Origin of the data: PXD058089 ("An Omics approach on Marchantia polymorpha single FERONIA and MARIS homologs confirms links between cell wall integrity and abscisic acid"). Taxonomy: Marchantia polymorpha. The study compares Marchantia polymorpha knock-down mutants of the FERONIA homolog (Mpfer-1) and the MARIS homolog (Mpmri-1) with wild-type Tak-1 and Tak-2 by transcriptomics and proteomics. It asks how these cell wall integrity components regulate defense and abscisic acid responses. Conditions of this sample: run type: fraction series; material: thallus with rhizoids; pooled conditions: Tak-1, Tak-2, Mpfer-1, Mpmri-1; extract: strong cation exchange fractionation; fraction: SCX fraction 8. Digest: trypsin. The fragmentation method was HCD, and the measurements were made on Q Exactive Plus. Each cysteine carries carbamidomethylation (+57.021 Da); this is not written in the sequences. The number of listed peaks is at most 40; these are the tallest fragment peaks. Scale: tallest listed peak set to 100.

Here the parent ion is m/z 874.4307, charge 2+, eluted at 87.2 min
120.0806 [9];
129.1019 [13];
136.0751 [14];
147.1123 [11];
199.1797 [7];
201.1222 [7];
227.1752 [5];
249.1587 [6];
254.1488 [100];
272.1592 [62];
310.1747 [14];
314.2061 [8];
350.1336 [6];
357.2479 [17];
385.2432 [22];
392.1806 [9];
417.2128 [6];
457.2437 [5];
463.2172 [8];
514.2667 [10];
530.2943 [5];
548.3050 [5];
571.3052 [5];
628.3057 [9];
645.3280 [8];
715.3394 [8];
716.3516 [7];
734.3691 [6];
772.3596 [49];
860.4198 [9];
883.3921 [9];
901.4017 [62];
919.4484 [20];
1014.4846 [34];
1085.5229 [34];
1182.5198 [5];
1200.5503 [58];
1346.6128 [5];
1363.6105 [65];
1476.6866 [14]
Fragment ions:
- y1, 147.1123
- y2, 310.1747
- y3, 457.2437
- y4, 514.2667
- y5, 628.3057
- y6, 715.3394
- y7, 772.3596
- y8, 901.4017
- y9, 1014.4846
- y10, 1085.5229
- y11, 1200.5503
- y12, 1363.6105
- y13, 1476.6866
- b3, 272.1592
- b4, 385.2432
- b5, 548.3050
- b7, 734.3691
- y1-H2O, 129.1019
- y8-H2O, 883.3921
- b3-H2O, 254.1488
- b5-H2O, 530.2943
- b6-H2O, 645.3280
- b7-H2O, 716.3516
- a4, 357.2479
- int LL-CO, 199.1797
- int SL, 201.1222
- int LL, 227.1752
- int SLL, 314.2061
- int YDA, 350.1336
- int LYD, 392.1806
- int LYDA, 463.2172
- imm F, 120.0806
- imm Y, 136.0751
Likeliest peptide: ASLLYDAIEGSNGFYK, probability 99%
Mods: none
Molecular formula: C80H118N18O26
Calculated monoisotopic mass: 1746.8465 Da
Error: +0.2 ppm
Matched intensity: 93%
Cleavages seen: 13 of 15
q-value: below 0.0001
Observed mass: 1746.847 Da
Order not fixed by the main ion series: A1-L3